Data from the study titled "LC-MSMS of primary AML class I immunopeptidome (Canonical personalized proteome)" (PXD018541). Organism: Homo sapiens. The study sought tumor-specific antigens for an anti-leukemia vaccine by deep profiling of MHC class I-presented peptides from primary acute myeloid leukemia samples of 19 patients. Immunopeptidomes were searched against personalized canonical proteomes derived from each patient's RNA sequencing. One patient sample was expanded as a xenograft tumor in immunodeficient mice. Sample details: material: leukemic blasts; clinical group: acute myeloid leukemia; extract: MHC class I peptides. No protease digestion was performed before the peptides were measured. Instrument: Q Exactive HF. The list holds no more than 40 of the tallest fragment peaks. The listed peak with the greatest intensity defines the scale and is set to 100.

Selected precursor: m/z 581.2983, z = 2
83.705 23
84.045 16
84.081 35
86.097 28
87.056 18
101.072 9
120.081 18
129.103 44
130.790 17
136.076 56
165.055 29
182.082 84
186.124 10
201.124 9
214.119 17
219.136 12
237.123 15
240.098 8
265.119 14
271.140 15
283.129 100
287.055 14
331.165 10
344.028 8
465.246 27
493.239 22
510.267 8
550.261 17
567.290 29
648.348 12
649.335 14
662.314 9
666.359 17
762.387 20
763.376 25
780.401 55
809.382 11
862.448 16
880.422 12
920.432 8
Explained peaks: Imm-Q-NH3 at 84.045, Imm-N at 87.056, a1 at 101.072, Imm-Y at 136.076, y1 at 182.082, internal-VN-CO at 186.124, internal-VT at 201.124, internal-VN at 214.119, b2-NH3 at 240.098, y2-H2O at 265.119, internal-GVN at 271.140, y2 at 283.129, b5-NH3 at 493.239, b5 at 510.267, b6-NH3 at 550.261, b6 at 567.290, b7-H2O at 648.348, b7-NH3 at 649.335, b7 at 666.359, b8-H2O at 762.387, b8-NH3 at 763.376, b8 at 780.401, b9-NH3 at 862.448
ID: QQGPVGVNVTY (confidence 0.99)
PTMs: none; Molecular formula: C51H80N14O17; Calculated monoisotopic mass: 1160.5826 Da; Cleavages seen: 6 of 10; Stretches of unproven order: Q1-V5